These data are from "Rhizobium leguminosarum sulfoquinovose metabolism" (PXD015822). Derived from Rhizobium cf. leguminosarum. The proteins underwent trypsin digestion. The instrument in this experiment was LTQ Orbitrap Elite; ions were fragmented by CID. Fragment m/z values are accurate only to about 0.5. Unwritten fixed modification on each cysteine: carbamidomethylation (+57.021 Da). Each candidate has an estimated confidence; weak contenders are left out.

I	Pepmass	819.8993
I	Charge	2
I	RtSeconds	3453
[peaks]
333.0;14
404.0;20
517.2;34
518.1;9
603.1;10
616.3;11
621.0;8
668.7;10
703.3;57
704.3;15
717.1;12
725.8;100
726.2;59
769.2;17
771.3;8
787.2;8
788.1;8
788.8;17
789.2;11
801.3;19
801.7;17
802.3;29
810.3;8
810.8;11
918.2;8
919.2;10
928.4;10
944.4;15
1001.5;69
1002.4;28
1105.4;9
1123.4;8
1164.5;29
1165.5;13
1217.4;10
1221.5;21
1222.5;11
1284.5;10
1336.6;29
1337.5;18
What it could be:
* TSNN[Deamidated]GYGQISVLAADK (strong)
Modified residues: deamidation on N4 | Molecular formula: C69H111N19O27 | Calculated mass: 1637.7897 Da | Share of listed intensity explained: 71% | Bond coverage: 12 of 15 | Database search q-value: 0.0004
Annotated peaks: 333.0 [y(3)], 404.0 [y(4)], 517.2 [y(5)], 616.3 [y(6)], 703.3 [y(7)], 944.4 [y(9)], 1001.5 [y(10)], 1164.5 [y(11)], 1221.5 [y(12)], 1336.6 [y(13)], 668.7 [y(13)^2+], 725.8 [y(14)^2+], 769.2 [y(15)^2+], 621.0 [b(6)-17], 918.2 [b(9)-18], 919.2 [b(9)-17], 1105.4 [b(11)-17], 1217.4 [b(12)-18], 810.8 [precursor-18^2+], 518.1 [y(5) isotope], 704.3 [y(7) isotope], 1002.4 [y(10) isotope], 1165.5 [y(11) isotope], 1222.5 [y(12) isotope], 1337.5 [y(13) isotope]